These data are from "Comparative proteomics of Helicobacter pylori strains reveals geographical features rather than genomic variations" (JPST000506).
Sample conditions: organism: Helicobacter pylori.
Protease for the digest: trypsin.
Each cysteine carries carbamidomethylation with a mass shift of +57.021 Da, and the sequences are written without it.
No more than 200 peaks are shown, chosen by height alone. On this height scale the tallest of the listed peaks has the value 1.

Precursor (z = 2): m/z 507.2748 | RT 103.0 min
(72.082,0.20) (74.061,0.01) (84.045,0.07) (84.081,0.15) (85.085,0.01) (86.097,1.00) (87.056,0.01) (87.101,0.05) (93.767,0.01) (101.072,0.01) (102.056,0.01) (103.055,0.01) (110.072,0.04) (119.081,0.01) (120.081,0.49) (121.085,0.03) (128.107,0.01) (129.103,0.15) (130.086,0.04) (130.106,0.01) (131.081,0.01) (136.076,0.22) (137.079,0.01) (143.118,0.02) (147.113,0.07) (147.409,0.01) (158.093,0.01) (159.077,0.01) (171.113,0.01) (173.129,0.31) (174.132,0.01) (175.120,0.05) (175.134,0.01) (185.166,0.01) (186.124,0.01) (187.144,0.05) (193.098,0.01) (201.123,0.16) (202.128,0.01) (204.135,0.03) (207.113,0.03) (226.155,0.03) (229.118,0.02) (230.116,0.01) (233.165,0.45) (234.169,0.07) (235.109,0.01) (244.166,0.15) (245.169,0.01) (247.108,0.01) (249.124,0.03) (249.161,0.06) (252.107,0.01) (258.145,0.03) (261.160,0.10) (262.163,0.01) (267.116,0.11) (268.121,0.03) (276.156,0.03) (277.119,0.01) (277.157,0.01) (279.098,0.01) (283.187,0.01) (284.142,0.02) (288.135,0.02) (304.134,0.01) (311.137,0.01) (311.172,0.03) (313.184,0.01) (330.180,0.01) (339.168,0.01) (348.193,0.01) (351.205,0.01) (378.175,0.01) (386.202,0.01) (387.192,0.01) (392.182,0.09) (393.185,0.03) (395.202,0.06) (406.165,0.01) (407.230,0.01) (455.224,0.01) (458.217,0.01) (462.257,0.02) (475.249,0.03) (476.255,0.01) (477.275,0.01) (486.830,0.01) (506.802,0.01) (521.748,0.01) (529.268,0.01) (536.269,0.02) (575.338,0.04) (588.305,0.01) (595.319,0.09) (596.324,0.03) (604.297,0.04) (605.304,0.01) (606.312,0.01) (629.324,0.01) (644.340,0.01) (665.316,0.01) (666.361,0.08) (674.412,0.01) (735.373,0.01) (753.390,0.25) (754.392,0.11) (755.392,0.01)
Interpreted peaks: 175.12 y(1), 395.20 y(3), 595.32 y(5), 666.36 y(6), 753.39 y(7), 261.16 b(2), 348.19 b(3), 158.09 y(1)-NH3, 378.18 y(3)-NH3, 735.37 y(7)-H2O, 330.18 b(3)-H2O, 233.17 a(2), 131.08 SA-CO internal, 143.12 LG-CO internal, 159.08 SA internal, 171.11 LG internal, 173.13 SL-CO internal, 201.12 SL internal, 207.11 FS-CO internal, 235.11 FS internal, 258.15 SLG internal, 86.10 immonium L/I, 120.08 immonium F, 136.08 immonium Y, 87.10 immonium L/I iso1, 121.09 immonium F iso1, 137.08 immonium Y iso1, 174.13 SL-CO internal iso1, 202.13 SL internal iso1, 234.17 a(2) iso1, 262.16 b(2) iso1, 596.32 y(5) iso1, 754.39 y(7) iso1, 755.39 y(7) iso2
Assignment: IFSASLGYR
Match confidence: 98%
Calculated monoisotopic mass: 1012.5342 Da
Precursor error: +0.9 ppm
Order taken from the database: I1-F2, S5-L6, G7-Y8